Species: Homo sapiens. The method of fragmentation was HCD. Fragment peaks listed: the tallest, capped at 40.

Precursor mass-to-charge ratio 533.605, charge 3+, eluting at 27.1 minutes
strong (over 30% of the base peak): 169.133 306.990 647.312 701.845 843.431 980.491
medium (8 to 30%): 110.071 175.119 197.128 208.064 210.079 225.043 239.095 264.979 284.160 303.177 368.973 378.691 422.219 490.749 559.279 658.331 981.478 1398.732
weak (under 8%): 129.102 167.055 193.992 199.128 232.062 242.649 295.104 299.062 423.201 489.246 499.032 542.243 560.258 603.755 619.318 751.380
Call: PVSPTHHPVGTGEQR 99%
Modified residues: none
Formula: C68H107N23O22
Intensity explained: 64%
Neutral mass: 1597.793 Da
Order taken from the database: P4-T5, P8-V9, G10-T11, G12-E13
What each peak is: imm. H = 110.071 | a2 = 169.133 | y1 = 175.119 | b2 = 197.128 | b3 = 284.160 | y2 = 303.177 | b7++ = 378.691 | y8++ = 422.219 | int(SPTH) = 423.201 | y4 = 489.246 | y9++ = 490.749 | y10++ = 559.279 | b6 = 619.318 | y6 = 647.312 | y12++ = 658.331 | y13++ = 701.845 | y14++ = 751.380 | y8 = 843.431 | y9 = 980.491